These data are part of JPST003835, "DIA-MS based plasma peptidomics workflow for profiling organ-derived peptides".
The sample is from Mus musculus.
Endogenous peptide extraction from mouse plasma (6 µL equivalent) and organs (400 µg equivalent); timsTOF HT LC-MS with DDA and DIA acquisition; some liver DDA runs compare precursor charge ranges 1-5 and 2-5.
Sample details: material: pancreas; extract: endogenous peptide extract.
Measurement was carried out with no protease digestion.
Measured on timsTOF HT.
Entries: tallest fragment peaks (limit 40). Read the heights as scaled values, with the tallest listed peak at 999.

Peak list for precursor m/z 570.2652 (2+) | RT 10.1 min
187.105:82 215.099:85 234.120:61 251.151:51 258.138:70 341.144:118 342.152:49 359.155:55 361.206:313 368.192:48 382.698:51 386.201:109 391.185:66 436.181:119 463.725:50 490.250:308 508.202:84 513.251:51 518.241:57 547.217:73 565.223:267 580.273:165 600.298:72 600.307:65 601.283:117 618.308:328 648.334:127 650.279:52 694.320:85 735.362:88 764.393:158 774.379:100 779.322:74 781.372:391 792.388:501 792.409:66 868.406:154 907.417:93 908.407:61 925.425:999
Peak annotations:
m/z 361.21: y3
m/z 490.25: y4
m/z 618.31: y5
m/z 781.37: y6
m/z 391.19: y6++
m/z 868.41: y7
m/z 925.43: y8
m/z 215.10: b2
m/z 359.16: b4
m/z 650.28: b6
m/z 779.32: b7
m/z 907.42: b8
m/z 600.30: y5-H2O
m/z 601.28: y5-NH3
m/z 908.41: y8-NH3
m/z 341.14: b4-H2O
m/z 187.11: a2
m/z 368.19: int QEK-H2O
m/z 386.20: int QEK
m/z 436.18: int GSYQ
m/z 508.20: int SYQE
Sequence: DVGSYQEKVD (prob. 0.99)
Modified residues: none; Precursor mass error: +1.4 ppm; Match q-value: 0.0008; Neutral mass: 1138.516 Da; Residues the ladder does not order: D1-V2, V9-D10